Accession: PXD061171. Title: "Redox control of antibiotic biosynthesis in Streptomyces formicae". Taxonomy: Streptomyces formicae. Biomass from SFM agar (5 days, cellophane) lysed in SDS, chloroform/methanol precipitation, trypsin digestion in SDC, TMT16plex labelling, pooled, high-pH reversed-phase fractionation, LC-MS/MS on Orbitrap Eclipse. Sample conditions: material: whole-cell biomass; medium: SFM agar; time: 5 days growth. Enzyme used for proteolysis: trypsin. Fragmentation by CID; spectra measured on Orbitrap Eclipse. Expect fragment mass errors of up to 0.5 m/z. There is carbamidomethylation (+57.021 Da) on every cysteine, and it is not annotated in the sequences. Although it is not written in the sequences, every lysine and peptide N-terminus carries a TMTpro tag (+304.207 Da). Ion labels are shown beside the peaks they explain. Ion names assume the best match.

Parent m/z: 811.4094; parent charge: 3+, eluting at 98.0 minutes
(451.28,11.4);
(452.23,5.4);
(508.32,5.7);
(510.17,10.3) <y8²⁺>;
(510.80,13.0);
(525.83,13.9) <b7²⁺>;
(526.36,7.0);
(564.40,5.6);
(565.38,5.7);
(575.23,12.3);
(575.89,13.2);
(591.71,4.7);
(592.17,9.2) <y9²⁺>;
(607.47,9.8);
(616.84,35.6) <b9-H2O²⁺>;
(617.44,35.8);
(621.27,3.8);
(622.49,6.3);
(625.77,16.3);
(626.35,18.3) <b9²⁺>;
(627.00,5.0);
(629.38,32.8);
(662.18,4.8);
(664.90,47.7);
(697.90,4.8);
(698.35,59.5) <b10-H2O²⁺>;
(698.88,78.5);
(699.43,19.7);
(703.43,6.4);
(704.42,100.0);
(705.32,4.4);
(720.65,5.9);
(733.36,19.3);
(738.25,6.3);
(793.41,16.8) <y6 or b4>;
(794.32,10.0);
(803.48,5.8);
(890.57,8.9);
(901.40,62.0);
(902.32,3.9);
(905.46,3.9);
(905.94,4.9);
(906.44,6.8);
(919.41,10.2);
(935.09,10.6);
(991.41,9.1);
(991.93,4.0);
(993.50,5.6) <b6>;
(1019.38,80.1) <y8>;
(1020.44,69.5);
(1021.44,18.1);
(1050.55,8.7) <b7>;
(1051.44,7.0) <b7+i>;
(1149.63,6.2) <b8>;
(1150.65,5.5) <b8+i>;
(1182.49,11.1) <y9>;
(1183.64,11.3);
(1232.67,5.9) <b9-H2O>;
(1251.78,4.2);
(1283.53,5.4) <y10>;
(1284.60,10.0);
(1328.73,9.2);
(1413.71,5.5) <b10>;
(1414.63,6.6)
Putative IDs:
#1 LLFDAEGVTYPEPFDMQR (strong)
Modifications: only the fixed ones | Molecular formula: C105[13C]7H167N23[15N]2O33S | Cleavages seen: 5 of 17 | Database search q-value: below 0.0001 | Protein match: Iron utilization protein (KY5_1423, A0A291Q3Y7) | Organism: Streptomyces formicae | Measured neutral mass: 2431.206 Da